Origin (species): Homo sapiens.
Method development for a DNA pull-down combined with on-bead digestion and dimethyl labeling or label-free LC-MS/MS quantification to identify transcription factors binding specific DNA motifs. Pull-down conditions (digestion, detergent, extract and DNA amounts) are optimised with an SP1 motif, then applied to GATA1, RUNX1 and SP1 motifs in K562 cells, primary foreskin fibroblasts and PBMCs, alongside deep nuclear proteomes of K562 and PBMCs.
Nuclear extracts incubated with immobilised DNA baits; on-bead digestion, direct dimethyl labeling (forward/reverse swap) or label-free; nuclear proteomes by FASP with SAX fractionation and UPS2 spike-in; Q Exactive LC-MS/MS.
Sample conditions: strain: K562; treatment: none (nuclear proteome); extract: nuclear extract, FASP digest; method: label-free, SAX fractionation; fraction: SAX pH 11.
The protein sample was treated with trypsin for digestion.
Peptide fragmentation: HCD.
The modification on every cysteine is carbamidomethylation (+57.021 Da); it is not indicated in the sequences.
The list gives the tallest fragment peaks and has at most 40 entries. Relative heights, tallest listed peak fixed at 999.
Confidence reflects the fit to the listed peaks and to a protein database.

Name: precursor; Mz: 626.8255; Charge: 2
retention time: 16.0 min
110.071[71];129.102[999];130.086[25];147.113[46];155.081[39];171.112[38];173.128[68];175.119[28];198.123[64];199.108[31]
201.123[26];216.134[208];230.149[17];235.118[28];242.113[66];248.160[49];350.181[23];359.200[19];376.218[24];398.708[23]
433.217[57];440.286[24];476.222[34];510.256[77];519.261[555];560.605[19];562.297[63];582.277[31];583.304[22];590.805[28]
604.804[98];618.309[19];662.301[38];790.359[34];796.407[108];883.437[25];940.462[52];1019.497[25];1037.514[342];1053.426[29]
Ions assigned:
y1	147.113
y2	248.160
y3	376.218
y4	562.297
y5^2	350.181
y6	796.407
y6^2	398.708
y7	883.437
y8	940.462
y9	1037.514
y9^2	519.261
y10^2	583.304
b2	216.134
y1-H2O	129.102
y1-NH3	130.086
y2-H2O	230.149
y7-H2O^2	433.217
y9-H2O	1019.497
y9-H2O^2	510.256
b2-H2O	198.123
b2-NH3	199.108
precursor-NH3^2	618.309
internal PG	155.081
internal PH	235.118
internal PGS	242.113
internal PGSPH	476.222
internal PGSPHW	662.301
H immonium	110.071
Peptide call: SKPGSPHWQTK, probability 99%
Formula: C56H85N17O16 | Calculated mass: 1251.6360 Da | Precursor error: +0.3 ppm | Intensity explained: 88% | Bond coverage: 10 of 10 | Protein: Mediator of RNA polymerase II transcription subunit 17 (MED17, Q9NVC6) | Species: Homo sapiens | Neutral mass: 1251.636 Da